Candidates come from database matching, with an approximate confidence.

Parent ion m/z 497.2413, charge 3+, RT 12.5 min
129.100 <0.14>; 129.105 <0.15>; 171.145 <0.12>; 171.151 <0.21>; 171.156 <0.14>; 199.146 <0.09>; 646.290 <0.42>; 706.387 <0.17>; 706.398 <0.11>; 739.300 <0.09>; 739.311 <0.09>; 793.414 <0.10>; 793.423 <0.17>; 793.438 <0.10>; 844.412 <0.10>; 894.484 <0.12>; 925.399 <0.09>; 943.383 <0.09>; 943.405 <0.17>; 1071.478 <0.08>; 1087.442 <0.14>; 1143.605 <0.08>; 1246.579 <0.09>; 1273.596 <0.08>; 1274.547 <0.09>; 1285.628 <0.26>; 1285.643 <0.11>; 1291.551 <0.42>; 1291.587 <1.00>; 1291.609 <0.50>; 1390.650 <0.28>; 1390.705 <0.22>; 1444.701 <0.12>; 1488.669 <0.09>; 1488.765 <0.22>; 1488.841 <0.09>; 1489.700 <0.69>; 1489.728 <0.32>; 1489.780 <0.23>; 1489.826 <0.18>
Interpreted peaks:
a2 171.151
b2 199.146
y11 2+ 646.290
y8-H2O 925.399
y8 943.383
y9 1071.478
y11-H2O 1273.596
y11-NH3 1274.547
b12 1285.628
y11 1291.587
y12 1390.650
prec 1489.728
Best candidate: VVGYKGSVDHENW
Certainty: 90%
Competing matches: n/a
Formula: C67H96N18O21
Matched intensity: 38%
From protein: Soluble calcium-activated nucleotidase 1 (CANT1, Q8WVQ1)
Order taken from the database: G3-Y4, G6-N12

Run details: Derived from Homo sapiens. Proteolytic digestion was not part of the sample preparation. Instrument used: TripleTOF 5600.